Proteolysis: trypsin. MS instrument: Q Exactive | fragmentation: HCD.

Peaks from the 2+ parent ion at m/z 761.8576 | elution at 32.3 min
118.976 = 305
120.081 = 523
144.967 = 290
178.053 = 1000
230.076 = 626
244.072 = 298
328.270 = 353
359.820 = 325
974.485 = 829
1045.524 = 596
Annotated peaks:
| m/z | ion |
|---|---|
| 120.081 | imm(F) |
| 230.076 | b2 |
| 974.485 | y8 |
| 1045.524 | y9 |
Peptide: NDFTAAEEDQVRK
Probability correct: 90%
PTMs: none
Calculated mass: 1521.7059 Da
Precursor error: -3.5 ppm
Intensity explained: 50%
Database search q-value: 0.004